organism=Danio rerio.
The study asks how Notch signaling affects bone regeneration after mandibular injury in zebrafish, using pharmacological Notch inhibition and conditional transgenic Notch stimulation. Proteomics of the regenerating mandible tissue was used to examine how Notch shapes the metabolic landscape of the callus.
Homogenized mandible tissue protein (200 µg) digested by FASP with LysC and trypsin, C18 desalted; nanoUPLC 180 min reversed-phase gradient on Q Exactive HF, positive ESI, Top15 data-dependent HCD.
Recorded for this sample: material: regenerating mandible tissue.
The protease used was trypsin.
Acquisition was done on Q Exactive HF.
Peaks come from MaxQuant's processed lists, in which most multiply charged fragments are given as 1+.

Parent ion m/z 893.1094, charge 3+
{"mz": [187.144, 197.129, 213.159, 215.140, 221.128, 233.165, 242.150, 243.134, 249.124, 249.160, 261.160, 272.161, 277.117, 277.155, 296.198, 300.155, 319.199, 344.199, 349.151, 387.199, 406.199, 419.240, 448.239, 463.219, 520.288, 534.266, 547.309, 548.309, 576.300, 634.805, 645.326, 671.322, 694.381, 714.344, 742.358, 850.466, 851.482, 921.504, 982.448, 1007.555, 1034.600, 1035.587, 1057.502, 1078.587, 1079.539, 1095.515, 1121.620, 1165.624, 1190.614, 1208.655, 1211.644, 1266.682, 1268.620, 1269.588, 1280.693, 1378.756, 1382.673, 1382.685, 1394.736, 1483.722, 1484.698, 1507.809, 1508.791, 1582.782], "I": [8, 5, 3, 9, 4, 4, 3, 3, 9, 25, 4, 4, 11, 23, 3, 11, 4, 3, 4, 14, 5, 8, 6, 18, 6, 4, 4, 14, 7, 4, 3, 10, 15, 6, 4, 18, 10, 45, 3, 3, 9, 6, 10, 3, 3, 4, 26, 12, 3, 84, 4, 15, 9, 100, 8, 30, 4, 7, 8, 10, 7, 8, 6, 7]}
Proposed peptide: ITFTNEEFLVTLPDGSEIHFPN[Deamidated]R (highly likely)
Mods: deamidation on N22; Calculated mass: 2676.3071 Da; Share of listed intensity explained: 27%; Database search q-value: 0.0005; Residues whose order the peaks leave open: I1-T2, F3-F8, P13-D14, G15-I18, P21-R23
What each peak is: 1269.59: y11+, 387.20: y3+, 1057.50: y9+, 1483.72: y13+, 671.32: y5+, 215.14: b2+, 187.14: a2+, 1582.78: y14+, 197.13: b2-H2O+, 1382.67: y12+, 742.36: y13++, 534.27: y4+, 1095.52: b9+, 982.45: b8+, 344.20: b3-H2O+